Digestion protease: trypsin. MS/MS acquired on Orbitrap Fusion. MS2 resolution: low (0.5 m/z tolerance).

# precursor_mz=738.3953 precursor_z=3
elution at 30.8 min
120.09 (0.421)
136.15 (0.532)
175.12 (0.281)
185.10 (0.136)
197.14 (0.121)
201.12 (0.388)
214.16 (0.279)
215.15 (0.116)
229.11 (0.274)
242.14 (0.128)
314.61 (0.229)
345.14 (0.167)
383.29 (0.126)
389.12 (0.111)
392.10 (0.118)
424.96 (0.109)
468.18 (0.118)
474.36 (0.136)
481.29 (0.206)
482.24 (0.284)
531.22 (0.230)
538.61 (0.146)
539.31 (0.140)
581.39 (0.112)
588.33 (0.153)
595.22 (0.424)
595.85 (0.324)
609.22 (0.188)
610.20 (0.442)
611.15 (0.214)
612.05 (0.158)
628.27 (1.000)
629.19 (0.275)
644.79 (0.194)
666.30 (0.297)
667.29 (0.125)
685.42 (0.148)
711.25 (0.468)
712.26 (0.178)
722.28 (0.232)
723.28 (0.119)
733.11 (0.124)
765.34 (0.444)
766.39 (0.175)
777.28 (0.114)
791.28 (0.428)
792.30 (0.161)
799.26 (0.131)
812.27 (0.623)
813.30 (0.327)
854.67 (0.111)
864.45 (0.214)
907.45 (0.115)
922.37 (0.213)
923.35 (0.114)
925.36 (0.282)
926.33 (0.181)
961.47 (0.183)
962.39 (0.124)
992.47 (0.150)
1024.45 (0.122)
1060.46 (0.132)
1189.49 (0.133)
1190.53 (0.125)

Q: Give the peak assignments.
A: 175.12 [y_1 +R] | 610.20 [y_5] | 711.25 [y_6 +T] | 812.27 [y_7 +T] | 925.36 [y_8 +L] | 1024.45 [y_9 +V] | 609.22 [b_5] | 722.28 [b_6 +I] | 961.47 [b_9 +PAA] | 481.29 [b_9²⁺] | 1060.46 [b_10 +V] | 531.22 [b_10²⁺] | 1189.49 [b_11 +E] | 595.22 [b_11²⁺] | 644.79 [b_12²⁺ +V] | 120.09 [immonium F] | 136.15 [immonium Y] | 611.15 [y_5 M+1] | 712.26 [y_6 M+1] | 723.28 [b_6 M+1] | 813.30 [y_7 M+1] | 926.33 [y_8 M+1] | 962.39 [b_9 M+1] | 1190.53 [b_11 M+1]

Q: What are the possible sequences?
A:
#1 LPNFHIPAAVEVLTTGTYNR (confidence 0.99)

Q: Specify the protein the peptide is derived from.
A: Mediator of RNA polymerase II transcription subunit 14 (MED14, Q9W0P8, Drosophila melanogaster), residues 135 to 154.

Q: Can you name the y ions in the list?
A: y1, y5, y6, y7, y8 and y9.